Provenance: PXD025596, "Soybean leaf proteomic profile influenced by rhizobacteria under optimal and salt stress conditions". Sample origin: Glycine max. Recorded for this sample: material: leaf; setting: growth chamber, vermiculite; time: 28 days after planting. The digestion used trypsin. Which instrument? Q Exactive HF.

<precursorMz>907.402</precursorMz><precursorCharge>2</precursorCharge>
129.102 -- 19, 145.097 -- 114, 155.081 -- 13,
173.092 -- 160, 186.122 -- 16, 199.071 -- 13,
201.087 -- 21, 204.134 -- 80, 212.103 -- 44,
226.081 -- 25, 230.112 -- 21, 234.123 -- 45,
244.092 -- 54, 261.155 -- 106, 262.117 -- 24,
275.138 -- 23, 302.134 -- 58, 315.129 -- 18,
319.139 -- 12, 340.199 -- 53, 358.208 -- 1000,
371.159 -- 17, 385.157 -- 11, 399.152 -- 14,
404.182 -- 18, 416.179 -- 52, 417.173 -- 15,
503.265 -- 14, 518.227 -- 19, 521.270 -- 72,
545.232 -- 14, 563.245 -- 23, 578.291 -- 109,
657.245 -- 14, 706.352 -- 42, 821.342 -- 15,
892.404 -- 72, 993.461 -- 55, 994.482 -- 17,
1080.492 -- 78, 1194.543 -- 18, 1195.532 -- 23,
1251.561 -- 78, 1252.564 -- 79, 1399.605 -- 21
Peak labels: 204.134 = y2, 261.155 = y3, 358.208 = y4, 521.270 = y5, 578.291 = y6, 706.352 = y7, 993.461 = y10, 1080.492 = y11, 1194.543 = y12, 1251.561 = y13, 173.092 = b2, 302.134 = b3, 416.179 = b4, 563.245 = b5, 821.342 = b8, 129.102 = y1-H2O, 186.122 = y2-H2O, 340.199 = y4-H2O, 155.081 = b2-H2O, 399.152 = b4-NH3, 545.232 = b5-H2O, 145.097 = a2, 201.087 = int AE, 212.103 = int PGG, 226.081 = int EN-H2O, 234.123 = int NF-CO, 244.092 = int EN, 262.117 = int NF, 315.129 = int AEN, 319.139 = int NFG, 1252.564 = y13 iso1
What it could be:
1) TAENFGNSTGEQGYPGGK (very strong)
Theoretical neutral mass: 1812.7915 Da | Cleavages seen: 13 of 17 | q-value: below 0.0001 | Order taken from the database: T1-A2, T9-E11, G17-K18